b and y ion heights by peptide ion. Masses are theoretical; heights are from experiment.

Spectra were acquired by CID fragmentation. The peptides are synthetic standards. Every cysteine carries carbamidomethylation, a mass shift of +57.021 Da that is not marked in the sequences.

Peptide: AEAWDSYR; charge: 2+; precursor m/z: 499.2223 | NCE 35
[175.119,1] "y1", [201.087,41] "b2", [272.124,16] "b3", [338.182,3] "y2"
[363.664,1] "y5^2", [399.182,12] "y6^2", [425.214,12] "y3", [458.203,16] "b4"
[463.704,3] "y7^2", [540.241,41] "y4", [573.230,8] "b5", [660.262,2] "b6"
[726.321,46] "y5", [797.358,100] "y6", [823.326,2] "b7", [926.400,1] "y7"

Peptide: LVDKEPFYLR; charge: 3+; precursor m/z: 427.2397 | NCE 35
[175.119,1] "y1", [213.160,11] "b2", [226.137,2] "y3^2", [288.203,2] "y2"
[293.166,1] "b5^2", [299.671,1] "y4^2", [328.187,1] "b3", [341.692,1] "b6^2"
[348.197,3] "y5^2", [412.719,1] "y6^2", [415.226,4] "b7^2", [451.266,8] "y3"
[456.282,1] "b4", [476.766,3] "y7^2", [496.758,1] "b8^2", [534.280,100] "y8^2"
[583.814,18] "y9^2", [585.324,4] "b5", [598.335,1] "y4", [682.377,1] "b6"
[695.388,3] "y5", [824.430,1] "y6", [829.445,1] "b7", [992.509,1] "b8"
[1067.552,1] "y8"

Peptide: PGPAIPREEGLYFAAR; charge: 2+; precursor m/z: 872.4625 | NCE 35
[246.156,1] "y2", [252.134,3] "b3", [317.193,4] "y3", [323.171,38] "b4"
[436.255,26] "b5", [464.262,11] "y4", [474.251,2] "b9^2", [502.762,2] "b10^2"
[528.261,2] "y9^2", [533.308,2] "b6", [559.304,6] "b11^2", [606.312,1] "y10^2"
[627.325,21] "y5", [640.835,11] "b12^2", [654.838,41] "y11^2", [689.409,12] "b7"
[711.380,10] "y12^2", [714.370,10] "b13^2", [740.409,7] "y6", [746.899,7] "y13^2"
[749.888,10] "b14^2", [785.407,10] "b15^2", [795.425,31] "y14^2", [797.430,100] "y7"
[818.452,50] "b8", [823.936,29] "y15^2", [926.473,36] "y8", [947.495,60] "b9"
[1004.516,8] "b10", [1055.516,34] "y9", [1117.600,24] "b11", [1211.617,3] "y10"
[1280.663,28] "b12", [1308.670,16] "y11", [1421.754,1] "y12", [1427.732,14] "b13"
[1492.791,1] "y13", [1498.769,13] "b14", [1569.806,48] "b15", [1646.865,1] "y15"

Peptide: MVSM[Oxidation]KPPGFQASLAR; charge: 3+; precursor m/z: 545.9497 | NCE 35
[175.119,1] "y1", [223.640,1] "y4^2", [231.116,6] "b2", [246.156,1] "y2"
[259.158,1] "y5^2", [297.143,1] "b5^2", [318.148,1] "b3", [323.188,1] "y6^2"
[359.240,1] "y3", [394.196,1] "b7^2", [396.722,1] "y7^2", [422.706,1] "b8^2"
[425.233,1] "y8^2", [446.272,3] "y4", [465.184,1] "b4", [473.759,1] "y9^2"
[496.241,3] "b9^2", [517.309,5] "y5", [522.285,3] "y10^2", [560.270,1] "b10^2"
[586.333,5] "y11^2", [593.279,1] "b5", [595.788,2] "b11^2", [645.368,2] "y6"
[659.850,4] "y12^2", [690.331,1] "b6", [695.846,1] "b13^2", [703.366,100] "y13^2"
[731.365,1] "b14^2", [752.901,9] "y14^2", [787.384,1] "b7", [792.436,1] "y7"
[844.406,1] "b8", [849.458,1] "y8", [946.510,1] "y9", [991.474,1] "b9"
[1043.563,2] "y10", [1171.658,1] "y11", [1190.570,1] "b11"

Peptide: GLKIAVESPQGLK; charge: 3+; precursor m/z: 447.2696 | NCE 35
[147.113,7] "y1", [159.113,1] "y3^2", [171.113,16] "b2", [206.650,1] "b4^2"
[223.142,1] "y4^2", [242.168,3] "b5^2", [260.197,2] "y2", [271.668,40] "y5^2"
[291.702,36] "b6^2", [299.208,4] "b3", [315.184,75] "y6^2", [317.218,20] "y3"
[356.224,84] "b7^2", [379.706,31] "y7^2", [399.740,44] "b8^2", [412.292,17] "b4"
[429.240,15] "y8^2", [445.277,1] "y4", [464.759,1] "y9^2", [483.329,57] "b5"
[512.295,13] "b10^2", [521.301,3] "y10^2", [540.806,2] "b11^2", [542.330,92] "y5"
[582.397,63] "b6", [585.348,55] "y11^2", [597.348,26] "b12^2", [629.362,100] "y6"
[711.440,34] "b7", [758.404,36] "y7", [798.472,11] "b8", [857.473,1] "y8"
[895.525,1] "b9", [1023.583,1] "b10", [1041.594,1] "y10"

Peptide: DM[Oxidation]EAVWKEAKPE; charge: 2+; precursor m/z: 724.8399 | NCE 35
[245.113,70] "y2", [263.070,6] "b2", [351.195,1] "y6^2", [373.208,9] "y3"
[392.112,6] "b3", [444.235,16] "y7^2", [444.245,16] "y4", [463.149,19] "b4"
[493.769,1] "y8^2", [503.221,1] "b8^2", [529.287,5] "y9^2", [538.740,1] "b9^2"
[562.218,15] "b5", [573.288,10] "y5", [593.809,8] "y10^2", [602.787,1] "b10^2"
[651.313,8] "b11^2", [667.326,48] "y11^2", [701.383,21] "y6", [748.297,14] "b6"
[876.392,3] "b7", [887.462,49] "y7", [986.531,18] "y8", [1005.435,28] "b8"
[1057.568,10] "y9", [1076.472,33] "b9", [1186.610,7] "y10", [1204.567,100] "b10"

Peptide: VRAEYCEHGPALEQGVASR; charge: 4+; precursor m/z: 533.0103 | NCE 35
[167.098,1] "y3^2", [175.119,2] "y1", [216.632,3] "y4^2", [245.143,5] "y5^2"
[256.177,1] "b2", [262.151,8] "y2", [309.172,17] "y6^2", [310.164,1] "b5^2"
[327.214,1] "b3", [333.188,48] "y3", [349.156,1] "b8^3", [368.163,1] "b9^3"
[373.693,4] "y7^2", [390.179,1] "b6^2", [400.514,1] "b10^3", [424.193,2] "b11^3"
[430.235,1] "y8^2", [432.257,19] "y4", [450.897,1] "y13^3", [454.700,1] "b7^2"
[456.257,2] "b4", [461.887,6] "b12^3", [489.278,63] "y5", [504.240,1] "y14^3"
[504.902,48] "b13^3", [514.280,8] "y10^2", [523.230,3] "b8^2", [542.791,1] "y11^2"
[547.588,17] "b14^3", [558.595,1] "y15^3", [566.595,55] "b15^3", [600.267,53] "b10^2"
[601.609,1] "y16^3", [611.320,1] "y12^2", [617.337,21] "y6", [619.320,2] "b5"
[623.297,4] "b17^3", [625.288,2] "y17^3", [635.785,57] "b11^2", [652.307,1] "b18^3"
[675.842,4] "y13^2", [677.322,2] "y18^3", [692.327,100] "b12^2", [746.379,1] "y7"
[755.857,1] "y14^2", [756.849,71] "b13^2", [779.350,1] "b6", [820.878,18] "b14^2"
[837.389,1] "y15^2", [849.389,43] "b15^2", [898.923,1] "b16^2", [908.393,1] "b7"
[934.441,1] "b17^2", [937.429,1] "y17^2", [1045.452,1] "b8"

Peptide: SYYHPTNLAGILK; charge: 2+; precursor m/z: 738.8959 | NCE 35
[251.103,1] "b2", [260.197,3] "y2", [373.281,1] "y3", [375.166,1] "b6^2"
[414.166,1] "b3", [415.261,1] "y8^2", [430.302,2] "y4", [432.188,1] "b7^2"
[463.787,2] "y9^2", [488.730,1] "b8^2", [501.340,2] "y5", [524.248,2] "b9^2"
[532.317,18] "y10^2", [551.225,22] "b4", [552.759,2] "b10^2", [609.301,1] "b11^2"
[613.848,14] "y11^2", [648.278,2] "b5", [665.843,1] "b12^2", [695.380,3] "y12^2"
[728.466,2] "y7", [749.325,1] "b6", [829.514,5] "y8", [863.368,1] "b7"
[926.567,100] "y9", [976.452,2] "b8", [1047.489,3] "b9", [1063.626,11] "y10"
[1104.511,4] "b10", [1217.595,10] "b11", [1226.689,2] "y11", [1330.679,6] "b12"

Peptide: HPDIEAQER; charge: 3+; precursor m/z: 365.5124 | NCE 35
[175.119,10] "y1", [216.614,16] "y3^2", [232.119,1] "b4^2", [235.119,12] "b2"
[252.132,65] "y4^2", [296.640,84] "b5^2", [304.162,60] "y2", [316.654,12] "y5^2"
[332.158,100] "b6^2", [350.146,24] "b3", [373.196,3] "y6^2", [396.188,31] "b7^2"
[430.709,3] "y7^2", [432.220,84] "y3", [460.709,16] "b8^2", [463.230,68] "b4"
[479.235,3] "y8^2", [503.257,86] "y4", [592.273,64] "b5", [632.300,4] "y5"
[663.310,10] "b6", [745.384,1] "y6", [791.368,1] "b7"

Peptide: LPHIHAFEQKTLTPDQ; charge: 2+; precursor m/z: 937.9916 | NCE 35
[262.103,1] "y2", [348.203,2] "b3", [359.156,31] "y3", [460.204,16] "y4"
[461.287,6] "b4", [473.251,1] "b8^2", [530.269,1] "y9^2", [537.280,1] "b9^2"
[573.288,1] "y5", [598.346,6] "b5", [601.327,1] "b10^2", [639.322,1] "y11^2"
[651.851,1] "b11^2", [669.383,6] "b6", [674.336,2] "y6", [707.852,2] "y12^2"
[708.393,4] "b12^2", [758.917,20] "b13^2", [764.394,3] "y13^2", [802.430,5] "y7"
[807.444,3] "b14^2", [816.452,7] "b7", [832.923,100] "y14^2", [864.957,54] "b15^2"
[881.450,5] "y15^2", [945.494,4] "b8", [1059.532,5] "y9", [1073.553,8] "b9"
[1201.648,8] "b10", [1206.600,10] "y10", [1277.637,10] "y11", [1302.695,3] "b11"
[1414.696,18] "y12", [1415.779,22] "b12", [1516.827,38] "b13", [1527.780,5] "y13"
[1664.839,1] "y14", [1728.907,1] "b15"

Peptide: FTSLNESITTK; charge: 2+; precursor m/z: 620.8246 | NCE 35
[248.160,5] "y2", [249.123,24] "b2", [275.166,1] "y5^2", [336.155,5] "b3"
[349.208,35] "y3", [449.239,8] "b4", [453.251,3] "y8^2", [462.292,12] "y4"
[496.767,15] "y9^2", [547.290,25] "y10^2", [549.324,26] "y5", [678.367,29] "y6"
[692.325,4] "b6", [779.357,3] "b7", [792.410,100] "y7", [892.441,3] "b8"
[905.494,23] "y8", [992.526,93] "y9", [993.489,73] "b9", [1093.573,7] "y10"
[1094.536,6] "b10"

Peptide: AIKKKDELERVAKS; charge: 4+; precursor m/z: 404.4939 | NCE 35
[153.095,1] "y3^2", [157.115,16] "b3^2", [185.128,5] "b2", [187.455,1] "y5^3"
[202.629,1] "y4^2", [221.163,1] "b4^2", [228.818,1] "b6^3", [234.145,1] "y2"
[268.164,1] "y7^3", [271.832,1] "b7^3", [280.679,2] "y5^2", [285.210,8] "b5^2"
[305.182,1] "y3", [309.527,1] "b8^3", [313.223,1] "b3", [342.724,9] "b6^2"
[345.201,1] "y6^2", [349.521,2] "y9^3", [404.575,1] "b10^3", [407.245,1] "b7^2"
[434.917,1] "y11^3", [437.598,7] "b11^3", [441.318,1] "b4", [461.277,7] "b12^3"
[463.787,1] "b8^2", [466.264,23] "y8^2", [477.616,100] "y12^3", [515.310,22] "y13^3"
[523.777,13] "y9^2", [528.308,3] "b9^2", [560.352,1] "y5", [569.413,1] "b5"
[587.825,5] "y10^2", [606.359,1] "b10^2", [651.872,6] "y11^2", [655.893,2] "b11^2"
[684.440,1] "b6", [689.394,1] "y6", [691.412,5] "b12^2", [715.920,1] "y12^2"
[755.459,1] "b13^2", [772.462,1] "y13^2", [802.478,1] "y7", [813.483,1] "b7"
[926.567,1] "b8", [931.521,1] "y8", [1046.548,1] "y9", [1055.609,1] "b9"

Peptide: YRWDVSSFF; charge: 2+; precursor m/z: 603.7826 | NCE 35
[311.143,1] "b4^2", [313.155,50] "y2", [320.172,6] "b2", [400.187,8] "y3"
[404.193,2] "b6^2", [447.709,5] "b7^2", [487.219,35] "y4", [506.251,5] "b3"
[521.243,100] "b8^2", [586.287,34] "y5", [621.278,9] "b4", [701.314,3] "y6"
[720.346,74] "b5", [807.378,29] "b6", [887.393,8] "y7", [894.410,56] "b7"
[1041.479,81] "b8", [1043.495,2] "y8"